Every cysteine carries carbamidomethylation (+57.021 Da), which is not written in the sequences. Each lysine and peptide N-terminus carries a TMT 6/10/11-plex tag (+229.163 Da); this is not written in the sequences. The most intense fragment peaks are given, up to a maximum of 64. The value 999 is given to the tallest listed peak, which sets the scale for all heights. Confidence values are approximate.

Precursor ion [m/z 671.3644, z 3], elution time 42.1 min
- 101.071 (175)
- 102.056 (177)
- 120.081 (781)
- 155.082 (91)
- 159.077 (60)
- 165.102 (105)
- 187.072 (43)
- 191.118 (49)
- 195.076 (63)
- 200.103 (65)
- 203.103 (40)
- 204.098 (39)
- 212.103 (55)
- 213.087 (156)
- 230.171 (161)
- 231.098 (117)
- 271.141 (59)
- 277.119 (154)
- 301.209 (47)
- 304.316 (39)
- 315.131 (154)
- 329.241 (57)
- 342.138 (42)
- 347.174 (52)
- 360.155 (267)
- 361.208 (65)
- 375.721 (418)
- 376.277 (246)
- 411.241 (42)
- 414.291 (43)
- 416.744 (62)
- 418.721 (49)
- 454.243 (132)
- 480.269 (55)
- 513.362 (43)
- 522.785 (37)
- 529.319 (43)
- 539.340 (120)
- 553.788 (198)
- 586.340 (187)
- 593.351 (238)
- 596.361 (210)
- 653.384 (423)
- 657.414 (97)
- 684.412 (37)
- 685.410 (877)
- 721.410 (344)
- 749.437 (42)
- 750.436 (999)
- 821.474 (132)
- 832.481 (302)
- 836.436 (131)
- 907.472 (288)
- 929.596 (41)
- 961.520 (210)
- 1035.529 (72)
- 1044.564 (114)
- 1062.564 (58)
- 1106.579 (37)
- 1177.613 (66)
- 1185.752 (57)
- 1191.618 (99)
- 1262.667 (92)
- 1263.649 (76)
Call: VAEGVFETEAPGGYK (prob. 0.99)
Modified residues: only the fixed ones
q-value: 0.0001
Residues whose order the peaks leave open: A2-E3
Annotation:
- 101.071 (175) ?
- 102.056 (177) imm E
- 120.081 (781) imm F
- 155.082 (91) int. PG
- 159.077 (60) int. EG-28
- 165.102 (105) ?
- 187.072 (43) int. EG
- 191.118 (49) ?
- 195.076 (63) ?
- 200.103 (65) ?
- 203.103 (40) int. ET-28
- 204.098 (39) ?
- 212.103 (55) int. PGG
- 213.087 (156) int. ET-18
- 230.171 (161) intact tag
- 231.098 (117) int. ET
- 271.141 (59) ?
- 277.119 (154) int. FE
- 301.209 (47) ?
- 304.316 (39) ?
- 315.131 (154) ?
- 329.241 (57) b1
- 342.138 (42) ?
- 347.174 (52) ?
- 360.155 (267) ?
- 361.208 (65) ?
- 375.721 (418) y5^2+
- 376.277 (246) y1
- 411.241 (42) y6^2+
- 414.291 (43) ?
- 416.744 (62) ?
- 418.721 (49) ?
- 454.243 (132) ?
- 480.269 (55) ?
- 513.362 (43) ?
- 522.785 (37) ?
- 529.319 (43) b3
- 539.340 (120) y2
- 553.788 (198) ?
- 586.340 (187) b4
- 593.351 (238) ?
- 596.361 (210) y3
- 653.384 (423) y4
- 657.414 (97) a5
- 684.412 (37) ?
- 685.410 (877) b5
- 721.410 (344) ?
- 749.437 (42) ?
- 750.436 (999) y5
- 821.474 (132) y6
- 832.481 (302) b6
- 836.436 (131) ?
- 907.472 (288) ?
- 929.596 (41) ?
- 961.520 (210) b7
- 1035.529 (72) ?
- 1044.564 (114) b8-18
- 1062.564 (58) b8
- 1106.579 (37) ?
- 1177.613 (66) ?
- 1185.752 (57) ?
- 1191.618 (99) b9
- 1262.667 (92) ?
- 1263.649 (76) ?

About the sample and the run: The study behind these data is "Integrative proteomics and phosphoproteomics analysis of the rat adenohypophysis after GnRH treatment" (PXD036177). The material is from Rattus norvegicus. Recorded for this sample: material: adenohypophysis; multiplexed conditions: negative control and GnRH (gonadorelin) treated. Proteolytic enzyme: trypsin. These are HCD spectra acquired on Q Exactive HF.